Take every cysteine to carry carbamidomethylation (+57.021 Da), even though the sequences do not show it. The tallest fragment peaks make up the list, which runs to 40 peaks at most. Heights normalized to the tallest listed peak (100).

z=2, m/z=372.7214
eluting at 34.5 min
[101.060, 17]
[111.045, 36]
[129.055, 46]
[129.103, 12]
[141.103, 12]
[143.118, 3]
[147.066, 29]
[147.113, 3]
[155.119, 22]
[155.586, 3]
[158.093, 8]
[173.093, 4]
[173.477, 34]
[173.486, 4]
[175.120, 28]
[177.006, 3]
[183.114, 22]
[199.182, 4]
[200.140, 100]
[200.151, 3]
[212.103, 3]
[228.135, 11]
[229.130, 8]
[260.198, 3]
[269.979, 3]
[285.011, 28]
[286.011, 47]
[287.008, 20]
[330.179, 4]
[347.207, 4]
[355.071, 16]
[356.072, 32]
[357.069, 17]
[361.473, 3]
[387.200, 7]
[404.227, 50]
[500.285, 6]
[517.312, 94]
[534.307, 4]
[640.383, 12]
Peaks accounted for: 175.120 y1+ | 347.207 y3+ | 404.227 y4+ | 517.312 y5+ | 228.135 b2+ | 158.093 y1-NH3+ | 229.130 y2-NH3+ | 330.179 y3-NH3+ | 387.200 y4-NH3+ | 500.285 y5-NH3+ | 200.140 a2+ | 173.093 int(TA)
Candidate: NILGTAR
ID confidence: confident, 98%
Modifications: none
Formula: C31H57N11O10
Mass error: -1.0 ppm
Share of listed intensity explained: 42%
Cleavages seen: 4 of 6
Protein: Large ribosomal subunit protein uL11 (rplK, P62433)
Protein positions: 127-133
Neutral mass: 743.428 Da
Stretches of unproven order: N1-I2, T5-A6

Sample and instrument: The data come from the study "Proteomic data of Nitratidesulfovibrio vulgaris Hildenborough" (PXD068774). The sample comes from Nitratidesulfovibrio vulgaris str. Hildenborough. The digestion used trypsin. Instrument: Orbitrap Fusion (fragmentation by HCD).